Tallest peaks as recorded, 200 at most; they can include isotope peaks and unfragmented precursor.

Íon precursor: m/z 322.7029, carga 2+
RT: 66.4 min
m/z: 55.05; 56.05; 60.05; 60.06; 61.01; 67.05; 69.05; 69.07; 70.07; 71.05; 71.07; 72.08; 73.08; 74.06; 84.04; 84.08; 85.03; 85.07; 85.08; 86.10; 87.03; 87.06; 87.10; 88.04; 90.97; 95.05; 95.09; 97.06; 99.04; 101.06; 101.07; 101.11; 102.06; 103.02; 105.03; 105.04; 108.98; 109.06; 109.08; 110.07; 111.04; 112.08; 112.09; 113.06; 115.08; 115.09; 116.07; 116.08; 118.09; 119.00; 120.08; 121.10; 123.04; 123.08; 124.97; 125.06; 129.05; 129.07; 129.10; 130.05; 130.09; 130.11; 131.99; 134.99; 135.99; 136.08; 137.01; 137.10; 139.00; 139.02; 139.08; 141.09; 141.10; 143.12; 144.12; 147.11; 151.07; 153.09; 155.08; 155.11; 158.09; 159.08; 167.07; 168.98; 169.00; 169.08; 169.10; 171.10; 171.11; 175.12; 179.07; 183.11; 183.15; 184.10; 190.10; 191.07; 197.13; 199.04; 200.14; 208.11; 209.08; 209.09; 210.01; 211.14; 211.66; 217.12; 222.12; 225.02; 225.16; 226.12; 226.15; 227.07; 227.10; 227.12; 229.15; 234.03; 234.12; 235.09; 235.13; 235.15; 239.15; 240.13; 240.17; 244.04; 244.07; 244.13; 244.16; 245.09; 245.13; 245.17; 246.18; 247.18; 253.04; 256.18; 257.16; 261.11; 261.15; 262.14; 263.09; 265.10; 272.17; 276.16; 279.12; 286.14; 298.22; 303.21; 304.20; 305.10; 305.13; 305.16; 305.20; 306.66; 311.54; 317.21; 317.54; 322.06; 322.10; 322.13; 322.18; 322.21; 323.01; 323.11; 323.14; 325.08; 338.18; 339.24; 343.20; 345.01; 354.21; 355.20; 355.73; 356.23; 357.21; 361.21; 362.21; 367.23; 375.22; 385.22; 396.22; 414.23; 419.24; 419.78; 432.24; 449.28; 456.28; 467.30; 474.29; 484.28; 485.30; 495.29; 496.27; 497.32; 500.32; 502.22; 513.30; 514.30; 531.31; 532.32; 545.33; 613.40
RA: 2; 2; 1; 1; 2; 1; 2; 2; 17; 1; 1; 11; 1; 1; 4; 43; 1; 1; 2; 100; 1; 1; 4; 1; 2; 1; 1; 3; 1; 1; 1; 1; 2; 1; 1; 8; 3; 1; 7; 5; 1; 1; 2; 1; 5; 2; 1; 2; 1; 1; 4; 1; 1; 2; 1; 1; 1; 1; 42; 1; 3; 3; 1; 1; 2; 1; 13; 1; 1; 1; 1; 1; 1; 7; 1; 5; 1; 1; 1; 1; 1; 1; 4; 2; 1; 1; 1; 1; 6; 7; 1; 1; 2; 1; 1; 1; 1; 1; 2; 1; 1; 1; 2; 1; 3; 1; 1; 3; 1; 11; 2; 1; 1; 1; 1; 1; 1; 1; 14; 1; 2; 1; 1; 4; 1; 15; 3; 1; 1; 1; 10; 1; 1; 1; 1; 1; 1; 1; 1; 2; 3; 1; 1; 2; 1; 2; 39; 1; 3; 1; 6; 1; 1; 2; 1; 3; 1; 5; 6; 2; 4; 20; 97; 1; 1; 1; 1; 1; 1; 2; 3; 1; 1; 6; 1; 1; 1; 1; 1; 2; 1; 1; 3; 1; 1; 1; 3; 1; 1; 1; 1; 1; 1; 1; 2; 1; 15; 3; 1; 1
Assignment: LGLVSVG
Confidence in the match: 0.95
Modified residues: none
Theoretical neutral mass: 643.3905 Da
Explained intensity: 25%
Bond coverage: 4 of 6
Protein's organism: Rattus norvegicus
Peak identities: [(60.05, "immonium S"), (72.08, "immonium V"), (73.08, "immonium V+i"), (86.10, "immonium L/I"), (87.10, "immonium L/I+i"), (143.12, "a2"), (144.12, "a2+i"), (171.11, "b2"), (244.13, "y3-H2O"), (245.13, "y3-H2O+i"), (262.14, "y3"), (343.20, "y4-H2O"), (357.21, "GLVS internal"), (361.21, "y4"), (362.21, "y4+i"), (456.28, "y5-H2O"), (474.29, "y5"), (513.30, "y6-H2O"), (531.31, "y6"), (532.32, "y6+i")]

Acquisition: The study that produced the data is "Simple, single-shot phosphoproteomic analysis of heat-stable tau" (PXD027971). Species in the dataset: Macaca mulatta and Rattus norvegicus. Enzyme used for proteolysis: trypsin. The spectra were recorded on Q Exactive.